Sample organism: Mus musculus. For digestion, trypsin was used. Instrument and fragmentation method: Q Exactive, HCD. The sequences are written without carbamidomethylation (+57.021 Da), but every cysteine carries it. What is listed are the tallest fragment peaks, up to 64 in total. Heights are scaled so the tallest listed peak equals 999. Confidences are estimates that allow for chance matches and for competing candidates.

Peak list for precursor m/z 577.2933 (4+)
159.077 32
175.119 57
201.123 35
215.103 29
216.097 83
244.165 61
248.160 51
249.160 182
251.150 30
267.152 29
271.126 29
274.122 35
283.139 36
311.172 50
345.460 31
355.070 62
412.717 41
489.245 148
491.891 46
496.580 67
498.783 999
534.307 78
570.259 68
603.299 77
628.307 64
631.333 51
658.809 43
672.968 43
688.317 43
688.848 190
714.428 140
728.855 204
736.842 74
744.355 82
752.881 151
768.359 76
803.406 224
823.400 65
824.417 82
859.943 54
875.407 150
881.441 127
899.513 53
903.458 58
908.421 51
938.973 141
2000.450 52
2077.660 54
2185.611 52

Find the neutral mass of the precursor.
M = (m/z − 1.00728) × 4 = 2305.144 Da.

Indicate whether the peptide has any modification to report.
No.

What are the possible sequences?
1. VDSQASITQDSDSIKKPEETK (almost certain, 99%)

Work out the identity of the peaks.
248.160 = y2, 603.299 = y5, 631.333 = y11++, 688.848 = y12++, 752.881 = y13++, 803.406 = y14++, 859.943 = y15++, 903.458 = y16++, 938.973 = y17++, 215.103 = b2, 744.355 = y13-NH3++, 570.259 = b6-H2O

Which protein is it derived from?
Nipped-B-like protein (Nipbl, Q6KCD5), residues 551 to 571.

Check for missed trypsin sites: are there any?
After K15; 1 in total.

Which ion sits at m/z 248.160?
The peak at m/z 248.160 is assigned to y2, which represents the last 2 residues (TK), charge 1+.

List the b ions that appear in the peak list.
b2.